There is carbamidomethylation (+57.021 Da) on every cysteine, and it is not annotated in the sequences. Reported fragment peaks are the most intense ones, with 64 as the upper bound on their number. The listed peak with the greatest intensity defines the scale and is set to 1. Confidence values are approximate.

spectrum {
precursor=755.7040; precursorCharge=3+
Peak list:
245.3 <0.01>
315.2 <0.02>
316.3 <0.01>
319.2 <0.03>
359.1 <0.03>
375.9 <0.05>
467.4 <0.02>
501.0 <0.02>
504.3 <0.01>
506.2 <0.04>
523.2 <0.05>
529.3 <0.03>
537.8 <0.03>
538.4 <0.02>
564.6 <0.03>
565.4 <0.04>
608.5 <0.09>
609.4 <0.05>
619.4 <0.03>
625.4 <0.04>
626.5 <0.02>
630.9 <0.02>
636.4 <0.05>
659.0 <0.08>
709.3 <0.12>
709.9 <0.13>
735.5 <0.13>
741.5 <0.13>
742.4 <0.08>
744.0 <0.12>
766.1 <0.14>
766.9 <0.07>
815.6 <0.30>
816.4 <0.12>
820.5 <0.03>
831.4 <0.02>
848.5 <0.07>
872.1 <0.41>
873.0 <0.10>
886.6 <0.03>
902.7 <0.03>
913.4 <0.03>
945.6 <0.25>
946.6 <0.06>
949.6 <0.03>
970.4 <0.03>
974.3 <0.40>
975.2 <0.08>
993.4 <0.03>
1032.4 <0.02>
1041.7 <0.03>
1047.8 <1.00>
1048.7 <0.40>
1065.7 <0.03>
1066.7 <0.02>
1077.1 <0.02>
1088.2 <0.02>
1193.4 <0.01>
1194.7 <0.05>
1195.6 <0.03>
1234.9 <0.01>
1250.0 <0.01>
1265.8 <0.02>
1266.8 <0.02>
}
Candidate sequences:
- [Carbamyl]-QFGFIVLTTSAGIMDHEEAR, probable
Modified residues: carbamylation on the N-terminus | Molecular formula: C99H153N27O32S | Matched intensity: 61% | Taxon: Homo sapiens | Neutral mass: 2264.090 Da
Fragment ions: 319.2 (b2) | 359.1 (b3-NH3) | 504.3 (y4) | 506.2 (b4-NH3) | 523.2 (b4) | 529.3 (y9^2+) | 608.5 (y11^2+) | 619.4 (b5-NH3) | 636.4 (b5) | 659.0 (y12^2+) | 709.3 (y13^2+) | 735.5 (b6) | 766.1 (y14^2+) | 815.6 (y15^2+) | 831.4 (b7-NH3) | 848.5 (b7) | 872.1 (y16^2+) | 945.6 (y17^2+) | 949.6 (b8) | 974.3 (y18^2+) | 1047.8 (y19^2+) | 1265.8 (b12)

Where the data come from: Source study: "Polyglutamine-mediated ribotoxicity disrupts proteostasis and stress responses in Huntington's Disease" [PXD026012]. Species listed for the study: Homo sapiens and Mus musculus. Recorded for this sample: method: CID, ion trap MS/MS peak list (MaxQuant). The digestion used trypsin. Fragments were measured at unit resolution, so match them within 0.5 m/z.